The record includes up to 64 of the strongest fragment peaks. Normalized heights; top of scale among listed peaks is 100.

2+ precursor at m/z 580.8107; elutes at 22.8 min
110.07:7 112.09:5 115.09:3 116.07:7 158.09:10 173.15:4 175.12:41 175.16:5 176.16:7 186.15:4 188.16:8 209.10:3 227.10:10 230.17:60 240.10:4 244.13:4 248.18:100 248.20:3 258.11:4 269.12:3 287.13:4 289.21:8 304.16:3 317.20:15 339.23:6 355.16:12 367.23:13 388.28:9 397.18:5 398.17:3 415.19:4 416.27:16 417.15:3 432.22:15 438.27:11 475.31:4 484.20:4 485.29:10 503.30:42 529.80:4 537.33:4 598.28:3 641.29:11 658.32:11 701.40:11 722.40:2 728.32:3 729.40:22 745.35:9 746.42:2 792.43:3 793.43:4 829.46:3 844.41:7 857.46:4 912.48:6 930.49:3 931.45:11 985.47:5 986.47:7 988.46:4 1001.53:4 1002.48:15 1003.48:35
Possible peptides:
1. (tmt)-SVSPEQER (prob. 99%)
Modified residues: a TMT 6/10/11-plex tag on the N-terminus | Molecular formula: C45[13C]4H82N13[15N]O18 | Monoisotopic mass: 1159.6036 Da | Mass error: +2.8 ppm | Explained intensity: 51% | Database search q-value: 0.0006 | Protein: TBC1 domain family member 17 (TBC1D17, Q9HA65) | Position in protein: 356-363 | Taxon: Homo sapiens
Peak annotations:
110.07 7 unassigned
112.09 5 imm(R-NH3)
115.09 3 unassigned
116.07 7 unassigned
158.09 10 y1-NH3
173.15 4 unassigned
175.12 41 y1
175.16 5 unassigned
176.16 7 unassigned
186.15 4 unassigned
188.16 8 unassigned
209.10 3 unassigned
227.10 10 unassigned
230.17 60 whole tag
240.10 4 unassigned
244.13 4 unassigned
248.18 100 unassigned
248.20 3 unassigned
258.11 4 unassigned
269.12 3 unassigned
287.13 4 y2-NH3
289.21 8 a1
304.16 3 y2
317.20 15 b1
339.23 6 unassigned
355.16 12 int PEQ
367.23 13 unassigned
388.28 9 a2
397.18 5 unassigned
398.17 3 unassigned
415.19 4 y3-NH3
416.27 16 b2
417.15 3 unassigned
432.22 15 y3
438.27 11 unassigned
475.31 4 a3
484.20 4 int PEQE
485.29 10 b3-H2O
503.30 42 b3
529.80 4 unassigned
537.33 4 unassigned
598.28 3 unassigned
641.29 11 y5-NH3
658.32 11 y5
701.40 11 a5
722.40 2 unassigned
728.32 3 y6-NH3
729.40 22 b5
745.35 9 y6
746.42 2 unassigned
792.43 3 unassigned
793.43 4 unassigned
829.46 3 a6
844.41 7 y7
857.46 4 b6
912.48 6 unassigned
930.49 3 unassigned
931.45 11 unassigned
985.47 5 unassigned
986.47 7 unassigned
988.46 4 unassigned
1001.53 4 unassigned
1002.48 15 unassigned
1003.48 35 unassigned

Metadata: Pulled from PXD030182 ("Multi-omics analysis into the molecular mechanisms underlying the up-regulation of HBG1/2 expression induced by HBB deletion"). Sample species: Homo sapiens. Sample details: strain: HUDEP2; material: cells; mixed conditions: wild type and HBB knockout. Enzyme: trypsin. Instrument: LTQ Orbitrap; fragmentation: HCD.